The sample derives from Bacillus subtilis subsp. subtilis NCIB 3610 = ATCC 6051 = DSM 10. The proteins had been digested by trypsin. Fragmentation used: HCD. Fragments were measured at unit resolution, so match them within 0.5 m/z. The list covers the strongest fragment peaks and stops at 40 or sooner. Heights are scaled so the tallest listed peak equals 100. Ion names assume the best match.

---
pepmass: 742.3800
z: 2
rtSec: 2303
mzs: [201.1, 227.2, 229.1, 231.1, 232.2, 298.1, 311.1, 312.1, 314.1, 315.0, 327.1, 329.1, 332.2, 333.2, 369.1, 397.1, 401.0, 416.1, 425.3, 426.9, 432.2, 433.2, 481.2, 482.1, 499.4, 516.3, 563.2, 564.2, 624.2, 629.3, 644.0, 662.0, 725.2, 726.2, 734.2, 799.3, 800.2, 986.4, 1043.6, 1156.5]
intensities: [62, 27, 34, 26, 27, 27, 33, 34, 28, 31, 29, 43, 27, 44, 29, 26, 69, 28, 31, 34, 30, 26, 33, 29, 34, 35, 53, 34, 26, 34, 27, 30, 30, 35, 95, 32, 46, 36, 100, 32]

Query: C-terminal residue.
R, arginine.

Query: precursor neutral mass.
1482.745 Da = 2 × (m/z − 1.00728).

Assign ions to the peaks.
- 232.2: y2 +GR
- 333.2: y3 +T
- 432.2: y4 +V
- 563.2: y5 +M
- 799.3: y7 +HV
- 329.1: b3 +QAE
- 311.1: b3-H2O
- 312.1: b3-NH3
- 481.2: b5-H2O

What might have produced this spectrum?
QAELGWHVMVTGR, secure, 99%

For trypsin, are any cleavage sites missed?
No missed sites.